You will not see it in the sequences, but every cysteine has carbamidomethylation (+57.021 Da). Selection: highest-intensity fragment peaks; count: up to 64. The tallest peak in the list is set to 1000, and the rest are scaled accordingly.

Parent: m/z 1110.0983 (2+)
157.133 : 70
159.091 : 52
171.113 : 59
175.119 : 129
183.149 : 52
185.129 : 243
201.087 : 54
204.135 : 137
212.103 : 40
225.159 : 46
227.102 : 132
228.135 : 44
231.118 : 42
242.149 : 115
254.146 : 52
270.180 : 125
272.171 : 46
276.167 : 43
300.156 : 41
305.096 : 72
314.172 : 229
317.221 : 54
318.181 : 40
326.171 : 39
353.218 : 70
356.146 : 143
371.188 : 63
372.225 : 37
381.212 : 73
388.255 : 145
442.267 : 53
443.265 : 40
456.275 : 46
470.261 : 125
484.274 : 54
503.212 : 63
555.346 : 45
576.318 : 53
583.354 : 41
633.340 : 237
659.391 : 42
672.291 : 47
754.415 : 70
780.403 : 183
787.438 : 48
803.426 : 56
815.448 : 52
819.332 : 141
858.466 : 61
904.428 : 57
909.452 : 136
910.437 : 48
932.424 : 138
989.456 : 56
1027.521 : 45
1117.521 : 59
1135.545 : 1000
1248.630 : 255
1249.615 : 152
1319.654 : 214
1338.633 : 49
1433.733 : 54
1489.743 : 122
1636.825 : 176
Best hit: LAELGVFGLALPEEFGGMALGK 0.99
Mods: none
Theoretical neutral mass: 2218.1708 Da
Precursor error: +5.1 ppm
Intensity explained: 64%
Backbone bonds with an ion: 15 of 21
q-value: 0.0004
Observed mass: 2218.182 Da
Order not shown by the fragments: L1-A2, L4-G5, F7-G8, P12-E13, G17-M18, G21-K22
Matched peaks: 1135.545 [y11], 1248.630 [y12], 185.129 [b2], 633.340 [y7], 314.172 [b3], 1319.654 [y13], 780.403 [y8], 1636.825 [y16], 388.255 [y4], 356.146 [int(PEE)], 204.135 [y2], 909.452 [y9], 227.102 [int(PE)], 270.180 [int(LGV)], 242.149 [int(GLA)], 157.133 [a2], 503.212 [int(PEEF)], 171.113 [int(LG)], 1117.521 [y11-H2O], 317.221 [y3], 201.087 [int(AE)], 484.274 [b5], 576.318 [y6], 787.438 [b8], 555.346 [a6], 300.156 [int(ELG)], 583.354 [b6], 318.181 [int(FGL)]

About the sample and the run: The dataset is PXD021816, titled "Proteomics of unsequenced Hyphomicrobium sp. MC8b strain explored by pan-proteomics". Sampled organism(s): Hyphomicrobium sp. MC8b. The sample: strain: MC8b; material: cells; medium: mineral minimal medium; time: exponential phase; genome: PRJEB40967. The proteins had been digested by trypsin. The instrument in this experiment was Q Exactive HF.